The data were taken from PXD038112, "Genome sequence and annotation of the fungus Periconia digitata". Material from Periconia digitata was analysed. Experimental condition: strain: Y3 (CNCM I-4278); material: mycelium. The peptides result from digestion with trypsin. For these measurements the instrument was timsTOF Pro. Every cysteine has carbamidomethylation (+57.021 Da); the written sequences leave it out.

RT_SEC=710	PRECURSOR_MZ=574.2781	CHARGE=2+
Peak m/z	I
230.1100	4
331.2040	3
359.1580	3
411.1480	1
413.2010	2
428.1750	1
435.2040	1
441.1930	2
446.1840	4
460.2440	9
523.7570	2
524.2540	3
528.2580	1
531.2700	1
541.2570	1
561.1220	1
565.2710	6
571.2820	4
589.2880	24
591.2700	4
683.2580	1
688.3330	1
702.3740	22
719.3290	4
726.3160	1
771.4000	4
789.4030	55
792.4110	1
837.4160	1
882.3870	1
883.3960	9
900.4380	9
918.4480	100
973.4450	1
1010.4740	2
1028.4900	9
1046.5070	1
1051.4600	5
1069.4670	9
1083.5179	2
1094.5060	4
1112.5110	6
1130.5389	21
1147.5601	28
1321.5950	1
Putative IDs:
1. TQESLEEGVR | very strong
Modifications: none | Formula: C46H78N14O20 | Calculated mass: 1146.5517 Da | Precursor mass error: -8.7 ppm | Backbone bonds with an ion: 8 of 9 | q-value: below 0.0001 | Neutral mass: 1146.542 Da | Order taken from the database: G8-V9
Fragment assignments: 230.1100 is b(2), 331.2040 is y(3), 359.1580 is b(3), 428.1750 is b(4)-H2O, 446.1840 is b(4), 460.2440 is y(4), 523.7570 is y(9)++, 541.2570 is b(5)-H2O, 565.2710 is prec-H2O++, 571.2820 is y(5)-H2O, 589.2880 is y(5), 702.3740 is y(6), 771.4000 is y(7)-H2O, 789.4030 is y(7), 900.4380 is y(8)-H2O, 918.4480 is y(8), 973.4450 is b(9), 1028.4900 is y(9)-H2O, 1046.5070 is y(9)